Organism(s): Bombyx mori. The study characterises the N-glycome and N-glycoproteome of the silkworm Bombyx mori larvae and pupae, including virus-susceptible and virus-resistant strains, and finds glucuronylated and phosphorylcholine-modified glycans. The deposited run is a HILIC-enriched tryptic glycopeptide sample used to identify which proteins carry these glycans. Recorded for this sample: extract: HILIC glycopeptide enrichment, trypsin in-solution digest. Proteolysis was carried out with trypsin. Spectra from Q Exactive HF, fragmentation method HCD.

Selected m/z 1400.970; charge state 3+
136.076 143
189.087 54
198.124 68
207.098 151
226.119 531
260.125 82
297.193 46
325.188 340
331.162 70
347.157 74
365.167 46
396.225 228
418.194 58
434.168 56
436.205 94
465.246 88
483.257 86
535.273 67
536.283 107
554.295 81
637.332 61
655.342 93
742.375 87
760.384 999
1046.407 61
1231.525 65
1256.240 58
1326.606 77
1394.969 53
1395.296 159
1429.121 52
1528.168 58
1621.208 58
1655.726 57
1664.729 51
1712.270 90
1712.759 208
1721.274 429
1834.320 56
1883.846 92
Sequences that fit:
  (cam)-GSYSYTNTDGKPETITYFADETGYHAQGESIPQVASATS (prob. 30%)
Fragment assignments: 136.076 [imm(Y)] | 189.087 [y2-H2O] | 198.124 [internal PQ-CO] | 207.098 [y2] | 226.119 [internal PQ] | 260.125 [y3-H2O] | 325.188 [internal PQV] | 331.162 [internal ASAT] | 347.157 [y4-H2O] | 365.167 [y4] | 396.225 [internal PQVA] | 418.194 [y5-H2O] | 434.168 [b4-H2O] | 436.205 [y5] | 483.257 [internal PQVAS] | 535.273 [y6] | 554.295 [internal PQVASA] | 742.375 [y8-H2O] | 760.384 [y8] | 1046.407 [b9] | 1231.525 [b11] | 1394.969 [precursor-H2O 3+] | 1395.296 [precursor-NH3 3+] | 1528.168 [b27 2+] | 1621.208 [b29 2+] | 1655.726 [b30-H2O 2+] | 1664.729 [b30 2+] | 1712.759 [b31-NH3 2+] | 1721.274 [b31 2+]